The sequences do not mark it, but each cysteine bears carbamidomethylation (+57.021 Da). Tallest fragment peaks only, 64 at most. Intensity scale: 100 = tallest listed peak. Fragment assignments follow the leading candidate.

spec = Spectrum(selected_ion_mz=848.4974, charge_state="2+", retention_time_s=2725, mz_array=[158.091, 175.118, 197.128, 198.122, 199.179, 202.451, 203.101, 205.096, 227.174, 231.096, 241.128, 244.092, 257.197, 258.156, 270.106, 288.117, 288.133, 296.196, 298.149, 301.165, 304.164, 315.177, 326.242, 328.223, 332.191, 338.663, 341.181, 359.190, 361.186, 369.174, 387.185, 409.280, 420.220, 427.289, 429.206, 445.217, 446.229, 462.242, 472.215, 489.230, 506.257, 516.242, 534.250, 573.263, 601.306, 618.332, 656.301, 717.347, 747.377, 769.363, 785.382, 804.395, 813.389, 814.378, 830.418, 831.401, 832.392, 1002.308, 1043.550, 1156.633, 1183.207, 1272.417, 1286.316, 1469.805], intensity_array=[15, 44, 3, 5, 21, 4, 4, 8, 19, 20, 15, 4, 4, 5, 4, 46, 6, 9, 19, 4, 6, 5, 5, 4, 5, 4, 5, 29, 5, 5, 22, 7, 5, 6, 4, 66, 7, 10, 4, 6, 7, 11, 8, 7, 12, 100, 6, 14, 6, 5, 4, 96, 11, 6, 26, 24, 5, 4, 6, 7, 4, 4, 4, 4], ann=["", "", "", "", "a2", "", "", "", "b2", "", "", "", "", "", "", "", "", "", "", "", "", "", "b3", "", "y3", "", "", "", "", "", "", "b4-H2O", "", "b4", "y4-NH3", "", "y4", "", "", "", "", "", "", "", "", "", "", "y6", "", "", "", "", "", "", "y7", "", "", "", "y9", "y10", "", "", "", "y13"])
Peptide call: IIVTLLNVLE[Methyl]QNNAK - toss-up, 40%

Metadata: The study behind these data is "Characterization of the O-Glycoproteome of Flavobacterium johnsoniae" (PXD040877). The sample was obtained from Flavobacterium johnsoniae UW101. Cleaved with trypsin. Acquisition was done on Orbitrap Fusion Lumos.